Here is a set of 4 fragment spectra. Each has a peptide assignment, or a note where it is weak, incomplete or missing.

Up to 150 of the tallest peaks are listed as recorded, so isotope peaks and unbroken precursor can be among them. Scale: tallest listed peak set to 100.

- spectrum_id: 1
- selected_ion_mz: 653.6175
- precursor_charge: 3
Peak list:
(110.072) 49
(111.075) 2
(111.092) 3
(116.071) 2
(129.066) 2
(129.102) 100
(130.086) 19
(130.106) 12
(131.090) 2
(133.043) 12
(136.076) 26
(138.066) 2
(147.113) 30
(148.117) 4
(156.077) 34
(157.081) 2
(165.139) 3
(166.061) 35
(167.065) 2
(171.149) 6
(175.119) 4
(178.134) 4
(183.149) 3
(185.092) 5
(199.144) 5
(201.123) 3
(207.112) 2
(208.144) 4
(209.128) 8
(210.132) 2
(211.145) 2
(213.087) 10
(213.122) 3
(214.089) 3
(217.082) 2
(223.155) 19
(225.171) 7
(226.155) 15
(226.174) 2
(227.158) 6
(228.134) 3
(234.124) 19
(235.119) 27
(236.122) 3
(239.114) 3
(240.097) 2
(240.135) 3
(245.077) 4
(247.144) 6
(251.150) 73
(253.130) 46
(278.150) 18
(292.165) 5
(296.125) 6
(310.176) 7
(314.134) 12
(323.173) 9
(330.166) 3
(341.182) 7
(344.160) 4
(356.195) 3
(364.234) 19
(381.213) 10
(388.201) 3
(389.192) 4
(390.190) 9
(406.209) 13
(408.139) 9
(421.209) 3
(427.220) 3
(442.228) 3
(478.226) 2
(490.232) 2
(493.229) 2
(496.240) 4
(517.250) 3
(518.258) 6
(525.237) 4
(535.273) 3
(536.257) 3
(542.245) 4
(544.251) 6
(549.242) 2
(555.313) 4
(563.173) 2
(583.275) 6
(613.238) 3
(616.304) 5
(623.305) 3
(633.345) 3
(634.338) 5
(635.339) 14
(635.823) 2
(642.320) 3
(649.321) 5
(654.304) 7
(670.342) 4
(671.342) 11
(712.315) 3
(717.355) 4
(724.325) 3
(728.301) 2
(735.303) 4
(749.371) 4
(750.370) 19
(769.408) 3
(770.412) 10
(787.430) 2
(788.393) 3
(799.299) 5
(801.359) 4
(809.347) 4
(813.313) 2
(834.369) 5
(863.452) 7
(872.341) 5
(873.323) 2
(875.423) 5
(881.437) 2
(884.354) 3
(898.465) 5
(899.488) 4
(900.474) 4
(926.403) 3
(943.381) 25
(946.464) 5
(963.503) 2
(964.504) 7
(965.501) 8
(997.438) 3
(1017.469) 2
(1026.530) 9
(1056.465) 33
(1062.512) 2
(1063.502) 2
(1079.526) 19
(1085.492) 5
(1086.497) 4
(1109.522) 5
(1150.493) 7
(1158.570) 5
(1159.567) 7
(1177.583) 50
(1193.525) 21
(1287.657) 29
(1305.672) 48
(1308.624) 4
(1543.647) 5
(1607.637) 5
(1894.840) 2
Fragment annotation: 110.072 immonium H | 253.130 y2 | 156.077 y1 | 235.119 y2-H2O | 136.076 immonium Y | 133.043 immonium C(cam) | 1150.493 y10 | 1607.637 b13 | 1543.647 b13-CH4SO | 292.165 b2 | 649.321 b5 | 1086.497 y10-CH4SO | 801.359 y7-CH4SO | 809.347 b6 | 236.122 y2-H2O+i | 421.209 b3 | 712.315 y12(2+) | 157.081 y1+i | 111.075 immonium H+i | 728.301 y6 | 138.066 y1-H2O
Best hit: KYEDIC[Carbamidomethyl]PSTHNM[Oxidation]DVPH
Probability: 0.70

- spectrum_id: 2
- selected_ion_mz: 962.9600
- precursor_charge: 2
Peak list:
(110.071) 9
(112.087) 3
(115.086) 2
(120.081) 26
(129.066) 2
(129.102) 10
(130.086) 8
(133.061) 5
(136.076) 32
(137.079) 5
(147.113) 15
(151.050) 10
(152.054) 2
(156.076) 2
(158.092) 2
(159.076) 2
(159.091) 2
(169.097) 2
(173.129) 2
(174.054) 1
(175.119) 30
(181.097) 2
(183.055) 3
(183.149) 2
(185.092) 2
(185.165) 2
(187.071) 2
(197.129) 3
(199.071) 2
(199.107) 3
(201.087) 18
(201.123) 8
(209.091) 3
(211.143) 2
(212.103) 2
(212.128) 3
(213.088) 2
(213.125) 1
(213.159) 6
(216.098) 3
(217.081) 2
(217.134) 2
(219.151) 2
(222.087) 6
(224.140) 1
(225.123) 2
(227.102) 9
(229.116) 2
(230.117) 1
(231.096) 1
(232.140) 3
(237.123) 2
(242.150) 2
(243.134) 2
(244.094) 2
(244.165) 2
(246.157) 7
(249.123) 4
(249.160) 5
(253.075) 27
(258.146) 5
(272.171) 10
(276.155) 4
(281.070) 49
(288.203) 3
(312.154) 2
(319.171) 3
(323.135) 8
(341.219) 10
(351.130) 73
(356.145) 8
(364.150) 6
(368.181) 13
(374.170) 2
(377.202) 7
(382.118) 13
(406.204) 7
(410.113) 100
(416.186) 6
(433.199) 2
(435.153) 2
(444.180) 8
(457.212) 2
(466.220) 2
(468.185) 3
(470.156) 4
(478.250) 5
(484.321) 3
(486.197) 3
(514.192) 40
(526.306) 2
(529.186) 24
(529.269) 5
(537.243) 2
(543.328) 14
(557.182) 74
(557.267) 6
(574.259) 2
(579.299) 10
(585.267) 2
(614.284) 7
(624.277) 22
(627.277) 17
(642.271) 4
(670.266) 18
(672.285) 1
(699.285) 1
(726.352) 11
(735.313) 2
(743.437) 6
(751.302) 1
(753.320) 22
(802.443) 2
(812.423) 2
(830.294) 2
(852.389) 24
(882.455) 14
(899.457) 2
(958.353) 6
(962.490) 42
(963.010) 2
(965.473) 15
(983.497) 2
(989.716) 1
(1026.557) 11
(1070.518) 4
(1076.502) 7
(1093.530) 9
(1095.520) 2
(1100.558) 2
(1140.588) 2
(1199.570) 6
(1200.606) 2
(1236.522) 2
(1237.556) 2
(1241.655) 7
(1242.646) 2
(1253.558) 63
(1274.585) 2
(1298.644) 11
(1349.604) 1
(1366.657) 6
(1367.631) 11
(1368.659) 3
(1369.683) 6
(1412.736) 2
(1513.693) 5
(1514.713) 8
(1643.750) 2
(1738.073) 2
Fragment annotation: -
Best hit: unidentified

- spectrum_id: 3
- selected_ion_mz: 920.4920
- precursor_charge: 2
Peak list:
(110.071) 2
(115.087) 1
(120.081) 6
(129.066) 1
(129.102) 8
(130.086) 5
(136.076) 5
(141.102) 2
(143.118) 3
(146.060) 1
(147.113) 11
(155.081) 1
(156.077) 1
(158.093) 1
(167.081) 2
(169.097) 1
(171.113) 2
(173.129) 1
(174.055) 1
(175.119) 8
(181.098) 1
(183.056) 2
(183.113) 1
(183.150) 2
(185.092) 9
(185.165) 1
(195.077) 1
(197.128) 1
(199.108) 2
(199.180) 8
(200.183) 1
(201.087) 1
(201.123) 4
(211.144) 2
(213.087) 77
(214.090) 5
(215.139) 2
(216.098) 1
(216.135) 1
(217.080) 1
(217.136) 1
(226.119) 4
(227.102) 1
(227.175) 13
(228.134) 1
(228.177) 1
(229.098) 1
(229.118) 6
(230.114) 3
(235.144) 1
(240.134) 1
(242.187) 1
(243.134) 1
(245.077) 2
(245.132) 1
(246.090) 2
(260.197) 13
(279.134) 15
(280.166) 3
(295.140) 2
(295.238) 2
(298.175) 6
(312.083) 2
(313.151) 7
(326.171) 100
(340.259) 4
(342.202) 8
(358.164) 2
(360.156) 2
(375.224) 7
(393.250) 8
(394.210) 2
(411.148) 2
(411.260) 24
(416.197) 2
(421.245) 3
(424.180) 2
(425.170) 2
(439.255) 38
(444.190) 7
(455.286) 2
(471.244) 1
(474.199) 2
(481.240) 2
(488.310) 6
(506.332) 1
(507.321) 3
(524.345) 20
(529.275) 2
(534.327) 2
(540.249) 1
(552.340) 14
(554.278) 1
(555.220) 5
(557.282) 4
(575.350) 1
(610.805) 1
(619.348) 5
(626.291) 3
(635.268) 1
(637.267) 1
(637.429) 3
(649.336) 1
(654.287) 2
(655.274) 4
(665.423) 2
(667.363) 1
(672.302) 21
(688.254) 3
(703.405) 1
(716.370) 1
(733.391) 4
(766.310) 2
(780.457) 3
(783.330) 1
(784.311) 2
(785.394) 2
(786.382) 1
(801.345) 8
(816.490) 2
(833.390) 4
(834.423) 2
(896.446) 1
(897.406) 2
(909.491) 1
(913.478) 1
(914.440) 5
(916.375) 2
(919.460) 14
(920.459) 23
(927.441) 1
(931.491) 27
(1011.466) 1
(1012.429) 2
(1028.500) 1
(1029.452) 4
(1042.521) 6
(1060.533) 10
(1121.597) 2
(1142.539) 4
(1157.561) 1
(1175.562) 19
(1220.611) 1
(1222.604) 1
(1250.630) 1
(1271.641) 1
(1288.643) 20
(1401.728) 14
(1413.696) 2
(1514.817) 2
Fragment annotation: 326.171 b3 | 213.087 b2 | 439.255 b4 | 931.491 y8 | 411.260 a4 | 672.302 PTNMLD internal | 1288.643 y11 | 524.345 a5 | 1175.562 y10 | 552.340 b5 | 1401.728 y12 | 227.175 LL internal | 260.197 y2 | 147.113 y1 | 1060.533 y9 | 185.092 a2 | 129.102 y1-H2O | 199.180 LL-CO internal | 342.202 DLL internal | 375.224 y3 | 313.151 PTN internal | 444.190 PTNM internal | 298.175 a3 | 1042.521 y9-H2O | 488.310 y4 | 229.118 DL internal | 214.090 b2+i | 130.086 y1-NH3 | 619.348 y5 | 733.391 y6 | 201.123 DL-CO internal | 340.259 LLL internal | 637.429 a6 | 421.245 b4-H2O | 780.457 b7 | 295.140 PTN-H2O internal | 474.199 NMLD internal | 534.327 b5-H2O | 665.423 b6 | 360.156 MLD internal | 358.164 LDE internal | 246.090 NM internal | 1514.817 y13 | 455.286 DLLL internal | 245.077 DE internal | 171.113 PT-CO internal | 199.108 PT internal | 181.098 PT-H2O internal | 1157.561 y10-H2O | 471.244 LLDE internal | 913.478 y8-H2O | 242.187 y2-H2O | 228.177 LL internal+i | 245.132 ML internal | 216.098 TN internal | 217.080 DE-CO internal | 195.077 b2-H2O | 227.102 EP internal | 716.370 y6-NH3 | 217.136 ML-CO internal | 909.491 b8 | 200.183 LL-CO internal+i
Best hit: PDLLLLDEPTNMLDIK
Probability: 0.99

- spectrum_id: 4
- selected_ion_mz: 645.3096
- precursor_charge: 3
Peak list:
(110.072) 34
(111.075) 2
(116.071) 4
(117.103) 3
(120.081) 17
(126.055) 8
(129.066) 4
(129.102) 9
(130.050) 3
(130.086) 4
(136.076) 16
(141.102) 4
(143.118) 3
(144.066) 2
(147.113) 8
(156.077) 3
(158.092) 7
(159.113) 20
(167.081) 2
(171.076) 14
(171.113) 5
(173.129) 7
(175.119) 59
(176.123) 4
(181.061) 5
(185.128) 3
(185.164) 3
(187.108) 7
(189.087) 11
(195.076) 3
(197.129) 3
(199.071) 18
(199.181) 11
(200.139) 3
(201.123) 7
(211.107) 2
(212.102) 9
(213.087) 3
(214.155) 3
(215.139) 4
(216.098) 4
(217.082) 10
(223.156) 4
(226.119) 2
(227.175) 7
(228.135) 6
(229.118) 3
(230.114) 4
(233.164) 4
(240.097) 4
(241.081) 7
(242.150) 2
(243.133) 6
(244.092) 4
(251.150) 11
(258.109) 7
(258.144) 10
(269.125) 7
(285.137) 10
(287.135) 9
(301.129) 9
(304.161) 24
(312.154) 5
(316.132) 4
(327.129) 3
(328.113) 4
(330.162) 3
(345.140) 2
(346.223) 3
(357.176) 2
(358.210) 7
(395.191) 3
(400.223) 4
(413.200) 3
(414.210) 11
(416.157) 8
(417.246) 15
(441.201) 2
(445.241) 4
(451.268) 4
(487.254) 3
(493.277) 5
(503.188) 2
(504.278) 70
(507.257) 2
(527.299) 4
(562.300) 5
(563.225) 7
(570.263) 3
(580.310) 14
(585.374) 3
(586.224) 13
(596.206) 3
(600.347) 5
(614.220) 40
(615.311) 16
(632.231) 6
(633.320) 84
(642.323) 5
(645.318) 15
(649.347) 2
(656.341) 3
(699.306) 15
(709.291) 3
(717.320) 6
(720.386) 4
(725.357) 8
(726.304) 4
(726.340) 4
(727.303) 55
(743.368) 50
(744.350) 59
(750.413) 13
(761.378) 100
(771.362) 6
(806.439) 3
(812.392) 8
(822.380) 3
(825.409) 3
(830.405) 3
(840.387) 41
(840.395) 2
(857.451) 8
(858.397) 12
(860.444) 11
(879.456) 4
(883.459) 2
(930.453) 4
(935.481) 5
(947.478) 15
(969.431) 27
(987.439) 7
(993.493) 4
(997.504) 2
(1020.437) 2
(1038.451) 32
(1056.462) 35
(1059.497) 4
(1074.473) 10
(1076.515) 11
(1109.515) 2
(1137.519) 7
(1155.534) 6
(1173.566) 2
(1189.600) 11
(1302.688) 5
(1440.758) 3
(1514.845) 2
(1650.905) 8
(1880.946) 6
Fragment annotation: 761.378 y6 | 633.320 y5 | 504.278 y4 | 175.119 y1 | 744.350 y6-NH3 | 727.303 b6-H2O | 743.368 y6-H2O | 840.387 b7-H2O | 614.220 b5-H2O | 1056.462 b9-H2O | 110.072 immonium H | 969.431 b8-H2O | 304.161 y2 | 159.113 SV-CO internal | 199.071 b2-H2O | 136.076 immonium Y | 615.311 y5-H2O | 417.246 y3 | 947.478 y8 | 858.397 b7 | 1189.600 y10 | 189.087 a2 | 251.150 HL internal | 199.181 LL-CO internal | 1076.515 y9 | 860.444 y7 | 217.082 b2 | 1074.473 b9 | 287.135 y2-NH3 | 301.129 YH internal | 416.157 N[Deamidated]YH internal | 173.129 SL-CO internal | 258.109 QE internal | 158.092 y1-NH3 | 201.123 SL internal | 227.175 LL internal | 987.439 b8 | 187.108 SV internal | 1155.534 b10-H2O | 228.135 VQ internal | 243.133 LE internal | 632.231 b5 | 493.277 HLLE internal | 1302.688 y11 | 527.299 YHLL internal | 1059.497 y9-NH3 | 240.097 QE-H2O internal | 176.123 y1+i | 215.139 LE-CO internal | 230.114 QE-CO internal | 930.453 y8-NH3 | 400.223 y3-NH3 | 223.156 HL-CO internal | 487.254 y4-NH3 | 200.139 VQ-CO internal | 830.405 a7 | 327.129 QES-H2O internal | 345.140 QES internal | 503.188 SN[Deamidated]YH internal | 357.176 VQE internal | 111.075 immonium H+i
Best hit: ESN[Deamidated]YHLLESVQESLER
Probability: 0.98

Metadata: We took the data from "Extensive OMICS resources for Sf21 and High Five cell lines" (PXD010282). The study's record names Spodoptera frugiperda and Trichoplusia ni. Peptides were generated by digestion with trypsin. Multiply charged fragments may be listed at their singly charged m/z, since the data were charge-deconvoluted.